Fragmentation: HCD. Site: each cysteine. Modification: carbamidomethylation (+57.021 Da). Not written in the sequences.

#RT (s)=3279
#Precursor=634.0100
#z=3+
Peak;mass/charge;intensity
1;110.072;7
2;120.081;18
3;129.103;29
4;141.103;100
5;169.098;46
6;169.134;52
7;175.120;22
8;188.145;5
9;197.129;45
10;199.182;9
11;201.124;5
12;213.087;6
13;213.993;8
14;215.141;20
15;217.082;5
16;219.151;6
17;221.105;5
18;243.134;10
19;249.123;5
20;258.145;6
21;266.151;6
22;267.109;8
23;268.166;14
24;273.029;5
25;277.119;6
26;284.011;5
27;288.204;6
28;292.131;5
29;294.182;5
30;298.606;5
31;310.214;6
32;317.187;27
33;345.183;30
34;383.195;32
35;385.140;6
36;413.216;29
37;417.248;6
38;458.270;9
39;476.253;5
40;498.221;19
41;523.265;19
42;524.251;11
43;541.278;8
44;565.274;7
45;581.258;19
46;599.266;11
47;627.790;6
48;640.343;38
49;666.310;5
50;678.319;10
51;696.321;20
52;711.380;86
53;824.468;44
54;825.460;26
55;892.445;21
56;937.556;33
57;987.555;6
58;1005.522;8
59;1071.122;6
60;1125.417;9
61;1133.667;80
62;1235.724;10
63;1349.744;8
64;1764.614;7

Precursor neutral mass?
Neutral mass = 3 × (m/z − 1.00728) = 1899.008 Da.

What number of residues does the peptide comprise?
Peptide length = 18 residues.

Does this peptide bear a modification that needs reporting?
No, none.

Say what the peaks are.
413.22 is y(3), 541.28 is y(4), 640.34 is y(5), 711.38 is y(6), 824.47 is y(7), 937.56 is y(8), 1133.67 is y(10), 1349.74 is y(12), 169.10 is b(2), 266.15 is b(3), 666.31 is b(7), 129.10 is y(1)-18, 258.15 is y(2)-18, 523.27 is y(4)-18, 524.25 is y(4)-17, 141.10 is a(2), 169.13 is int(PV-28), 197.13 is int(PV), 217.08 is int(DT), 267.11 is int(HE), 268.17 is int(PVA), 294.18 is int(PPV), 310.21 is int(PVL), 383.20 is int(PVAD), 498.22 is int(PVADD), 599.27 is int(PVADDT), 110.07 is immonium H

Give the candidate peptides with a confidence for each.
APPVADDTPVLLAVQHEK - almost certain, 99%

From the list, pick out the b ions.
b2, b3 and b7.

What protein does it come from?
WD repeat and coiled-coil-containing protein (WDCP, Q9H6R7), residues 66 to 83.